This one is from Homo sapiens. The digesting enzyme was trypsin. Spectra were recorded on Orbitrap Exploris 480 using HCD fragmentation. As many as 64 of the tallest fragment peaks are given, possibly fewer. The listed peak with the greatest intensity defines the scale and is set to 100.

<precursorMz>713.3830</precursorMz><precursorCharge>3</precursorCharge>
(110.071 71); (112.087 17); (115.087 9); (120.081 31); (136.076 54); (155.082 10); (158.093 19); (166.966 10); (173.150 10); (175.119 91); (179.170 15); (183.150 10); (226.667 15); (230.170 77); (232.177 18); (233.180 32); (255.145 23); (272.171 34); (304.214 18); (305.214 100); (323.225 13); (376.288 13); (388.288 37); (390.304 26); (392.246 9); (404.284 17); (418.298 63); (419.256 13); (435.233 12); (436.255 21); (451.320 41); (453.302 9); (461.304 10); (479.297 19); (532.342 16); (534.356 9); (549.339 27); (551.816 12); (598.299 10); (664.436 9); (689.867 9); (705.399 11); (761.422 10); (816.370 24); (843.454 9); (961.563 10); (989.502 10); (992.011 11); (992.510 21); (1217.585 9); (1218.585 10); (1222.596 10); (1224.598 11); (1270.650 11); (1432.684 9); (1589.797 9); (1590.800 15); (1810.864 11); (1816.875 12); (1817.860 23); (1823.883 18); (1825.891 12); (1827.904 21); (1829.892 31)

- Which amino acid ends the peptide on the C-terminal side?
  R, arginine.

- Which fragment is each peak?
  175.119 (y1 +R), 272.171 (y2 +P), 435.233 (y3 +Y), 598.299 (y4 +Y), 816.370 (y6 +SM), 1589.797 (y10), 418.298 (b1 +[+304.2071]-L), 549.339 (b2 +M), 761.422 (b4 +PD), 705.399 (b7 2+ +K[+304.2071]ES), 158.093 (y1-NH3), 255.145 (y2-NH3), 843.454 (b9-H2O 2+), 390.304 (a1), 992.510 (int(PDK[+304.2071]ESM)), 112.087 (immonium R-NH3), 136.076 (immonium Y), 305.214 (intact tag), 1590.800 (y10 isotope)

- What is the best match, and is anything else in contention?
  [+304.2071]-LMPDK[+304.2071]ESMYYPR (firm, 99%)

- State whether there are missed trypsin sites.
  1, after K5.

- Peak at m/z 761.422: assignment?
  Ion: b4. m/z: 761.422. Corresponds to the first 4 residues (LMPD), charge 1+.